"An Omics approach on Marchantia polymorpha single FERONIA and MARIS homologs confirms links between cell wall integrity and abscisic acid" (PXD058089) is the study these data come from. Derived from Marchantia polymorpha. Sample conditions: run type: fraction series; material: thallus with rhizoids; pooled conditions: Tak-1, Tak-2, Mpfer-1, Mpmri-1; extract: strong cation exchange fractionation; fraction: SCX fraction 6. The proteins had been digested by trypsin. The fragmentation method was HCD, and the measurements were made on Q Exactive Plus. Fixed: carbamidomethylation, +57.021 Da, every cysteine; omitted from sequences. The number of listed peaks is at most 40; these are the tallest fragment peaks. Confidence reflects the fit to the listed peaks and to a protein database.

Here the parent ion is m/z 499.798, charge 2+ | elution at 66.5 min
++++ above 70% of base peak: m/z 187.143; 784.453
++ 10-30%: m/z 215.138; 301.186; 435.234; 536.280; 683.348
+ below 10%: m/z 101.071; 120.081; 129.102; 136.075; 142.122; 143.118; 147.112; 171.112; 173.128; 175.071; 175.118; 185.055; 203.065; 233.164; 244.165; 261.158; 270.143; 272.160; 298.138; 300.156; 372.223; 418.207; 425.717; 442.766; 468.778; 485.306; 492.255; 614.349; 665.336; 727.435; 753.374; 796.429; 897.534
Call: TLGLEIAGPK (almost certain, 99%)
Mods: none
Elemental formula: C45H79N11O14
Monoisotopic mass: 997.5808 Da
Bond coverage: 9 of 9
Protein: MYND-type domain-containing protein (AXG93_4776s1400, A0A176VUD4)
Observed mass: 997.581 Da
Order taken from the database: none
Peak annotations: y1-H2O at 129.10, int(LG-CO) at 143.12, y1 at 147.11, int(LG) at 171.11, a2 at 187.14, b2 at 215.14, y2 at 244.17, b3 at 272.16, int(GLE) at 300.16, y3 at 301.19, y4 at 372.22, y5 at 485.31, y6 at 614.35, y7 at 727.44, y8 at 784.45, y9 at 897.53